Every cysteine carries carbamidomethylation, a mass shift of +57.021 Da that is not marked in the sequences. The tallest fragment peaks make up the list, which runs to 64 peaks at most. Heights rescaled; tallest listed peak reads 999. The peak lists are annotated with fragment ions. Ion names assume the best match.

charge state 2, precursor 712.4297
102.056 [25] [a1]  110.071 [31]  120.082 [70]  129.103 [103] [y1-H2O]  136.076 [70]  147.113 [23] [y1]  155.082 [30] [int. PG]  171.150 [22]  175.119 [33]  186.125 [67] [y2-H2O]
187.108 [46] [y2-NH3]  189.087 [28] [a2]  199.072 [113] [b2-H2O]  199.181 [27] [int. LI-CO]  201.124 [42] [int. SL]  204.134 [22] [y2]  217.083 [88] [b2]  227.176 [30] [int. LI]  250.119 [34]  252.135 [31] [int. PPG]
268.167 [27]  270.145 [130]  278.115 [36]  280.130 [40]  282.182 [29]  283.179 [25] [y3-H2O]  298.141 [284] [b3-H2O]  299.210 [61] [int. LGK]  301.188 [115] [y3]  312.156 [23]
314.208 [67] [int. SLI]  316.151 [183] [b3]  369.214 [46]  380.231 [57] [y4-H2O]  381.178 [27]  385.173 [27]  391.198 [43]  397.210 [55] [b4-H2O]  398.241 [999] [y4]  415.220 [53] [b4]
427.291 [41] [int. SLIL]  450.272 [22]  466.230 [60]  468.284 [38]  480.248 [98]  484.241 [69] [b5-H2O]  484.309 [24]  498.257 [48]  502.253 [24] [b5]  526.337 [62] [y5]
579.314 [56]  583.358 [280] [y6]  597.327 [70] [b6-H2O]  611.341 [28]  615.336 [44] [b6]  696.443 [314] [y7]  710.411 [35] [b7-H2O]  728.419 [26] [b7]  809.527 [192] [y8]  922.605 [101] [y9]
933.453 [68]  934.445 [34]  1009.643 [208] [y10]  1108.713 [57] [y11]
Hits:
* ESVVSLILGKPPGK [0.99]
Mods: none | Molecular formula: C65H114N16O19 | Error: +0.2 ppm | Backbone bonds with an ion: 12 of 13 | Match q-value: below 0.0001 | From protein: Pre-rRNA-processing protein PNO1 (PNO1, Q4IN63) | Position in protein: 226-239 | Organism: Gibberella zeae | Order taken from the database: E1-S2

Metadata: The specimen is from Fusarium graminearum. Experimental condition: extract: stress granule-enriched fraction. Proteolytic enzyme: trypsin. These spectra were measured on Q Exactive.